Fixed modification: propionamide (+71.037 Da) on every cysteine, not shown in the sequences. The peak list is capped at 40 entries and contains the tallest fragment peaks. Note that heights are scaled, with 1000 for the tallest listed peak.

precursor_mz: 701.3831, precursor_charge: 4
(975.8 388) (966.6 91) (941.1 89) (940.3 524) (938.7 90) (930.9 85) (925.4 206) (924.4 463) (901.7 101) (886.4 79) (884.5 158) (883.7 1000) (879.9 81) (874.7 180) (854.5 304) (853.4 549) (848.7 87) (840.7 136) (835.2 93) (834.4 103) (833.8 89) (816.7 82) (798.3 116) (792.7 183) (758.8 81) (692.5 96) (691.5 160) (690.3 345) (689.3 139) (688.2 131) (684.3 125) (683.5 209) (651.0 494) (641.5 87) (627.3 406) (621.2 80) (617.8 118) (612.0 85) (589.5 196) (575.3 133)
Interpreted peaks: 575.3 [y5], 690.3 [y6 +N[+0.9840]], 853.4 [y7 +Y], 924.4 [y8 +A], 883.7 [b19^2], 940.3 [b20^2 +I], 975.8 [b21^2 +A], 691.5 [y6 13C], 854.5 [y7 13C], 925.4 [y8 13C]
Suggested sequence: IGLPVVVRPAYTLGGTGGGIAYN[+0.9840]GEELK
Confidence: 0.85
PTMs: deamidation on N23
Molecular formula: C127H204N32O39
Precursor error: +2.5 ppm
Intensity explained: 50%
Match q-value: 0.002

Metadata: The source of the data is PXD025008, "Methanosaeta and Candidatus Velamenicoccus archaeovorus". Sample conditions: run type: fraction series; organism: Methanosaeta and Candidatus Velamenicoccus archaeovorus (enrichment culture); material: cells; medium: methanogenic medium with limonene as carbon source; extract: 10 000 S pellet (10kS cells); fraction: gel slice 02. Proteins were subjected to digestion with trypsin. Mass spectrometer LTQ Orbitrap Velos, fragmentation CID. Expect fragment mass errors of up to 0.5 m/z.